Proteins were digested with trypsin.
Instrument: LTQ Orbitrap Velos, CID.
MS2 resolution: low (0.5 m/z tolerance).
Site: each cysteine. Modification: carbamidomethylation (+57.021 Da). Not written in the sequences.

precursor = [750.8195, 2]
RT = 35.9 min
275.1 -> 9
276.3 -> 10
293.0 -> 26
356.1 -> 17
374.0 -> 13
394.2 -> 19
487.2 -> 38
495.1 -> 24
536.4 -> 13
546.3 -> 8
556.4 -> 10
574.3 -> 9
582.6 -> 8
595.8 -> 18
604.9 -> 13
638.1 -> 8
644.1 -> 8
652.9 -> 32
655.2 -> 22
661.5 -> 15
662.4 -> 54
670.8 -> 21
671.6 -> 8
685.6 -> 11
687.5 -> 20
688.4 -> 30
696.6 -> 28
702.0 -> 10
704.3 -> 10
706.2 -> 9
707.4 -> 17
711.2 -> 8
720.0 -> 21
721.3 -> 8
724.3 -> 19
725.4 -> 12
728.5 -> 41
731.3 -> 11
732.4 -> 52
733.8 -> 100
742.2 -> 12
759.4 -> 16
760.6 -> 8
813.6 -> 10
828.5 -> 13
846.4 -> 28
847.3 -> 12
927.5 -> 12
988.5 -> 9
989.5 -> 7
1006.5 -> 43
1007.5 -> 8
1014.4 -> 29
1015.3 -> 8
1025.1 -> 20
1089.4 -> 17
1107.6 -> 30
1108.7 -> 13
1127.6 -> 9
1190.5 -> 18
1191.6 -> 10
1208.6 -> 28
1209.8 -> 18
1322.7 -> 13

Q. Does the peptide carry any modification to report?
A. No modification to report.

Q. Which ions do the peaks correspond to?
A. 293.0 -> y2 +NC; 394.2 -> y3 +T; 495.1 -> y4 +T; 655.2 -> y5 +C; 1014.4 -> y9; 275.1 -> b2 +HH; 487.2 -> b4 +VI; 574.3 -> b5 +S; 688.4 -> b6 +N; 759.4 -> b7 +A; 846.4 -> b8 +S; 1006.5 -> b9 +C; 1107.6 -> b10 +T; 1208.6 -> b11 +T; 1322.7 -> b12 +N; 638.1 -> y5-NH3; 356.1 -> b3-H2O; 556.4 -> b5-H2O; 988.5 -> b9-H2O; 1089.4 -> b10-H2O; 1190.5 -> b11-H2O; 546.3 -> a5; 760.6 -> b7 iso1; 847.3 -> b8 iso1; 1007.5 -> b9 iso1; 1015.3 -> y9 iso1; 1108.7 -> b10 iso1; 1191.6 -> b11-H2O iso1; 1209.8 -> b11 iso1

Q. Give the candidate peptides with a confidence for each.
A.
* HHVISNASCTTNC [0.99]

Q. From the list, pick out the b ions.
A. b2, b4, b5, b6, b7, b8, b9, b10, b11 and b12.